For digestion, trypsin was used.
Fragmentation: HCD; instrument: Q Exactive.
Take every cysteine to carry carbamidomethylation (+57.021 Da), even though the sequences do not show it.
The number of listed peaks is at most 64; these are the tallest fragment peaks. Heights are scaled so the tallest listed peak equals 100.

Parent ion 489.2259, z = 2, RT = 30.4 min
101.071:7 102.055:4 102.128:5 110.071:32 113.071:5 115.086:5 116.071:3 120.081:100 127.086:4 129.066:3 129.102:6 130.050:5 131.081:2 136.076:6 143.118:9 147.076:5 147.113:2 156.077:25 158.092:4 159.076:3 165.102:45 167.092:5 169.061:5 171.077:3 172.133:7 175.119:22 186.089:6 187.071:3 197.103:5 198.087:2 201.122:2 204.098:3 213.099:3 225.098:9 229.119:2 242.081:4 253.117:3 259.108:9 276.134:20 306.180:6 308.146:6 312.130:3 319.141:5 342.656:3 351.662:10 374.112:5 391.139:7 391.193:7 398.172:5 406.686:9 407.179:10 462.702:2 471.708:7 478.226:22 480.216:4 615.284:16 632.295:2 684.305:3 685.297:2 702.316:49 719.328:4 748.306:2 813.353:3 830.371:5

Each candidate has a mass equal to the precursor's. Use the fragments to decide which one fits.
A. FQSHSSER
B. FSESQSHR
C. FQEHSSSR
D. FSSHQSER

A fits best. Totals of matched b and y ions: 9 for A, 2 for B, 5 for C and 3 for D.

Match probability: 0.99
Peaks accounted for:
- immonium Q, 101.071
- immonium E, 102.055
- immonium H, 110.071
- immonium F, 120.081
- y1-NH3, 158.092
- y1, 175.119
- int. SH-CO, 197.103
- int. SH, 225.098
- b2-NH3, 259.108
- b2, 276.134
- y5^2+, 308.146
- int. SHS, 312.130
- y6-H2O^2+, 342.656
- y6^2+, 351.662
- y3, 391.193
- y7-H2O^2+, 406.686
- y7-NH3^2+, 407.179
- y4, 478.226
- precursor-H2O^2+, 480.216
- y5, 615.284
- y6-H2O, 684.305
- y6, 702.316
- y7-NH3, 813.353
- y7, 830.371